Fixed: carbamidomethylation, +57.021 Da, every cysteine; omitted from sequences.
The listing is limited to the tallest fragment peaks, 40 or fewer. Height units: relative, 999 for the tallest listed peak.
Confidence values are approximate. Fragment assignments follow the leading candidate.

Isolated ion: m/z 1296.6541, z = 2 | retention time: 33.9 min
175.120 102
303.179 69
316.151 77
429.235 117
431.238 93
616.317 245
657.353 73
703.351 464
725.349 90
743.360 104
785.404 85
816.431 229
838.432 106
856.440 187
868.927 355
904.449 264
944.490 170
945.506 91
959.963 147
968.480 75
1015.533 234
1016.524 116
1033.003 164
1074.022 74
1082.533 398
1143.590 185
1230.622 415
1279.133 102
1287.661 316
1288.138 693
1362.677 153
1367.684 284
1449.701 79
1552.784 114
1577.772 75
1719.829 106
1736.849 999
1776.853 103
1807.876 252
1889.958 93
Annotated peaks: 175.120 y1 | 303.179 y2 | 316.151 int(SLD) | 429.235 b4 | 431.238 y3 | 616.317 y5 | 657.353 b6 | 703.351 y6 | 725.349 b14++ | 785.404 b7 | 816.431 y7 | 838.432 b8-H2O | 856.440 b8 | 868.927 y16++ | 904.449 y17++ | 944.490 y8 | 959.963 y18-NH3++ | 968.480 y18++ | 1015.533 y9 | 1033.003 y19++ | 1074.022 y20-NH3++ | 1082.533 y20++ | 1143.590 y10 | 1230.622 y11 | 1288.138 precursor-NH3++ | 1362.677 b13 | 1367.684 y12 | 1449.701 b14 | 1552.784 y14 | 1577.772 b15 | 1719.829 y16-NH3 | 1736.849 y16 | 1776.853 b17 | 1807.876 y17 | 1889.958 b18
Ranked matches:
1) LSLDVEQAPSGQHSQAQLSGQQQR, probability 99%
Monoisotopic mass: 2591.2688 Da; Share of listed intensity explained: 91%; Source protein: DNA-directed RNA polymerase, mitochondrial (POLRMT, O00411); Position in protein: 202-225; Organism: Homo sapiens; Order not fixed by the main ion series: L1-D4, P9-S10, G11-Q12, G20-Q21

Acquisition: The specimen is from Homo sapiens. The proteins were cleaved with trypsin. MS/MS fragmentation: HCD.